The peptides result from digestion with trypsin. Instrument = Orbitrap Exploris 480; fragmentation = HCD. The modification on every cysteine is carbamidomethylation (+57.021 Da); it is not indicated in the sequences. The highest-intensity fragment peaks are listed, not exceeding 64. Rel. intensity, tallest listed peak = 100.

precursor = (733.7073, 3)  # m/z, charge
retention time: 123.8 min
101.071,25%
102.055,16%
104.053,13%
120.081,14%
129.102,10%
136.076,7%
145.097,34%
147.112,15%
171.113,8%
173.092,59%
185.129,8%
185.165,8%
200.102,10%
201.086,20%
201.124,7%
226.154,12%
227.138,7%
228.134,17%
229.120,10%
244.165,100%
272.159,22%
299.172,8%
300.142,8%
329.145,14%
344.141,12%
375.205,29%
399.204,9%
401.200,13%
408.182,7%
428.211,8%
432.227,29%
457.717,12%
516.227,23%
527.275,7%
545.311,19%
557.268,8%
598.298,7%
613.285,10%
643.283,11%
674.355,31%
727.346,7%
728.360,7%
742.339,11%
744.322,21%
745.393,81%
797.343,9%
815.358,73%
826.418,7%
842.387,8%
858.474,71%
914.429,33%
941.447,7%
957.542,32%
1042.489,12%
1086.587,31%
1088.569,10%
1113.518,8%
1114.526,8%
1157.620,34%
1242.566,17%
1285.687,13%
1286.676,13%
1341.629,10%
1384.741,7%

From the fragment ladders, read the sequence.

With a charge of 3+, the precursor at m/z 733.7073 amounts to 2198.100 Da as a neutral molecule.

y series, reading in from the C-terminus, initial value water plus a proton (19.018):
y1 147.112: +128.094 = K
y2 244.165: +97.053 = P
y3 375.205: +131.040 = M
y4 432.227: +57.022 = G
y5 545.311: +113.084 = L/I
y6 674.355: +129.044 = E
y7 745.393: +71.038 = A
y8 858.474: +113.081 = L/I
y9 957.542: +99.068 = V
y10 1086.587: +129.045 = E
y11 1157.620: +71.033 = A
y12 1285.687: +128.067 = Q
y13 1384.741: +99.054 = V
Last y ion to MH+: 814.37 = a gap (residues unknown)

b ions read from the N-terminal end; the starting point is a proton (1.007):
b2 173.092: +172.085 = a gap that could be A + T
b3 272.159: +99.067 = V
b4 401.200: +129.041 = E
b5 516.227: +115.027 = D
b6 613.285: +97.058 = P
b7 744.322: +131.037 = M
b8 815.358: +71.036 = A
b9 914.429: +99.071 = V
b10 1042.489: +128.060 = Q
b11 1113.518: +71.029 = A
b12 1242.566: +129.048 = E
b13 1341.629: +99.063 = V

Partial sequence: [gap 172.085]VEDPMAVQAEVLAELGMPK. L = Leu or Ile.

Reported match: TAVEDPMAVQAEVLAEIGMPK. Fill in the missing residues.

The gap of 172.085 is TA, calculated 172.085.
Peptide mass: 2198.096 Da (calculated).

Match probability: 99%
Assignments: 147.112 is y1 | 244.165 is y2 | 375.205 is y3 | 432.227 is y4 | 545.311 is y5 | 674.355 is y6 | 745.393 is y7 | 858.474 is y8 | 957.542 is y9 | 1086.587 is y10 | 1157.620 is y11 | 1285.687 is y12 | 1384.741 is y13 | 173.092 is b2 | 272.159 is b3 | 401.200 is b4 | 516.227 is b5 | 613.285 is b6 | 744.322 is b7 | 815.358 is b8 | 914.429 is b9 | 1042.489 is b10 | 1113.518 is b11 | 1242.566 is b12 | 1341.629 is b13 | 129.102 is y1-H2O | 226.154 is y2-H2O | 227.138 is y2-NH3 | 728.360 is y7-NH3 | 797.343 is b8-H2O | 145.097 is a2 | 171.113 is internal-AV | 185.129 is internal-LA | 200.102 is internal-QA | 201.086 is internal-AE | 201.124 is internal-VE-CO | 228.134 is internal-VQ | 229.120 is internal-VE | 299.172 is internal-AVQ | 329.145 is internal-QAE | 399.204 is internal-PMAV | 428.211 is internal-VQAE | 598.298 is internal-PMAVQA | 101.071 is immonium Q | 102.055 is immonium E | 104.053 is immonium M | 1114.526 is b11 M+1